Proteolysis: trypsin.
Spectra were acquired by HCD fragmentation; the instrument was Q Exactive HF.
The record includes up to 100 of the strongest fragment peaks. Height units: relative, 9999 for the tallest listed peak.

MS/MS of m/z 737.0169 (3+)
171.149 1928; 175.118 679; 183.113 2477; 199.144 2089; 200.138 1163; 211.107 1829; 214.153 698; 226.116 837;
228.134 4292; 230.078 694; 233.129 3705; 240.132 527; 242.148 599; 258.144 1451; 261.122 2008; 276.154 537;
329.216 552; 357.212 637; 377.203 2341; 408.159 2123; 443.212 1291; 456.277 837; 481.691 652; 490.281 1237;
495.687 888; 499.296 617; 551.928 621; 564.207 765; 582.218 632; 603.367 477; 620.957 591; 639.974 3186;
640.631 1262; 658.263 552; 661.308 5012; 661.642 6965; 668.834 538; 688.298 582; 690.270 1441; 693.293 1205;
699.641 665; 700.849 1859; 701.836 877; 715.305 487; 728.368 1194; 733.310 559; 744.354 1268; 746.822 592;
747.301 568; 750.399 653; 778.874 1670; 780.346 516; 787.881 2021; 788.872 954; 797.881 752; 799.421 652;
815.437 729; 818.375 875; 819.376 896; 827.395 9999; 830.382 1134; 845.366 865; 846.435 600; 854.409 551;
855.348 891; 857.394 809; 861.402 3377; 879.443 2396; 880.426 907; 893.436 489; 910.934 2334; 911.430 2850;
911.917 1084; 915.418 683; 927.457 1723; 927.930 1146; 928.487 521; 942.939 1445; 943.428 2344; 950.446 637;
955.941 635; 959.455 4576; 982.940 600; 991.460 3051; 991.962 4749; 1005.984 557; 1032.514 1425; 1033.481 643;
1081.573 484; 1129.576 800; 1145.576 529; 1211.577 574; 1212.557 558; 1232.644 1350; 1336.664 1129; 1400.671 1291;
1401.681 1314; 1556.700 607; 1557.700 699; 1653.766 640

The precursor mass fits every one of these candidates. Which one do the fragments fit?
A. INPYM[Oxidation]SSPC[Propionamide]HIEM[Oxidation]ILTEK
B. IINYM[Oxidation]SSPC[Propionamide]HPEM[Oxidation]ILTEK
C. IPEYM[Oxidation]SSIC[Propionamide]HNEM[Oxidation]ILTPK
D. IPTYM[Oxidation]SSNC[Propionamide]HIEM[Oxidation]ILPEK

A. Match counts for b and y ions: 15 for A, 6 for B, 0 for C and 1 for D.

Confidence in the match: secure, 99%
Peak annotations: 991.962 = y16++ M+1 | 959.455 = y16-CH4SO++ | 228.134 = b2+ | 861.402 = y14++ | 991.460 = y16++ | 879.443 = y7+ | 377.203 = y3+ | 408.159 = internal PYM[Oxidation] | 787.881 = y13++ | 700.849 = y11++ | 211.107 = b2-NH3+ | 778.874 = y13-H2O++ | 258.144 = y2-H2O+ | 942.939 = y15++ | 1401.681 = y11+ M+1 | 1400.671 = y11+ | 744.354 = y12++ | 490.281 = y4+ | 200.138 = a2+ | 1129.576 = y9+ | 1557.700 = y13-NH3+ | 750.399 = y6+ | 582.218 = internal PYM[Oxidation]SS | 982.940 = y16-NH3++ | 276.154 = y2+ | 603.367 = y5+